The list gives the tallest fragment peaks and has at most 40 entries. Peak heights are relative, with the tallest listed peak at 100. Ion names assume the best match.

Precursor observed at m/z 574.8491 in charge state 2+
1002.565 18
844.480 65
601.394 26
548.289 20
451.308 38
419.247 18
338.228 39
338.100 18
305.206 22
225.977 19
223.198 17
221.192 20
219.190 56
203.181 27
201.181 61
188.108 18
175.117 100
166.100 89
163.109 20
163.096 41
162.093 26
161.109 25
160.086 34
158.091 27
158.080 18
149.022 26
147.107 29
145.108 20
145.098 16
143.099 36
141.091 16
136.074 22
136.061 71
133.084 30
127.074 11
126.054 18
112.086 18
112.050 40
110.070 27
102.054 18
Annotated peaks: y1 (175.12), b5-17 (844.48), y1-17 (158.09), y5 (601.39), b2 (548.29), immonium R-17 (112.09), immonium E (102.05)
Candidates:
  (+304.21)-NELLSLR: 0.80
Observed mass: 1147.684 Da

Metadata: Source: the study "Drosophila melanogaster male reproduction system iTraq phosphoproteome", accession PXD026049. The sample comes from Drosophila melanogaster. Male reproductive systems (testis, accessory gland, ejaculatory duct and bulb) dissected; proteins extracted, digested, iTRAQ-labelled, phosphopeptides enriched with TiO2; LC-MS/MS on Q Exactive HF. Sample details: material: male reproductive system (testis, accessory gland, ejaculatory duct, ejaculatory bulb); extract: TiO2 phosphopeptide enrichment; mixed conditions: Wolbachia wMel-infected and uninfected males, 3 replicates each. Proteins were cut into peptides with trypsin. Recorded with HCD fragmentation (instrument: Q Exactive HF).